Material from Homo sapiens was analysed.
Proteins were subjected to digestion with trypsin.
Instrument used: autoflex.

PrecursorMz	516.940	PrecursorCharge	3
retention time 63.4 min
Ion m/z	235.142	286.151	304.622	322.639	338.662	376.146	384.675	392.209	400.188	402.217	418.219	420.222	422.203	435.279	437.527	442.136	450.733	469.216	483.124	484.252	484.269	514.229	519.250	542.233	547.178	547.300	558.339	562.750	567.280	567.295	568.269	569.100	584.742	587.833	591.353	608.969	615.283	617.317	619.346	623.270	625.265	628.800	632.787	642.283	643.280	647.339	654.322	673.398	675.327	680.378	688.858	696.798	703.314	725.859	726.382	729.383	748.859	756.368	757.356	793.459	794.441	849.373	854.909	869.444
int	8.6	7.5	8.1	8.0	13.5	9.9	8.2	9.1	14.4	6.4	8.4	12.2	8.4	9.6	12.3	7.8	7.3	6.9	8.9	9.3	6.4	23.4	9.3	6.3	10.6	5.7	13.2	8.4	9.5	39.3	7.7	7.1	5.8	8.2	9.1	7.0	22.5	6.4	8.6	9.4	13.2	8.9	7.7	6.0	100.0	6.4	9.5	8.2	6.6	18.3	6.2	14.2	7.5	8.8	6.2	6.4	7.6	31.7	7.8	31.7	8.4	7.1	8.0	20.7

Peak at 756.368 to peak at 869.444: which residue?
The peaks are 113.076 apart, matching leucine or isoleucine (L/I) with residue mass 113.084.

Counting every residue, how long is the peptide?
It contains 12 residues.

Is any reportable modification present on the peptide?
None to report.

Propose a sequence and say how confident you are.
RQDNEILIFWSK [99%]

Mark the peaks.
400.188 = b3, 402.217 = y3-H2O, 420.222 = y3, 514.229 = b4, 567.295 = y4, 615.283 = a5, 625.265 = b5-H2O, 643.280 = b5, 680.378 = y5, 756.368 = b6, 793.459 = y6, 869.444 = b7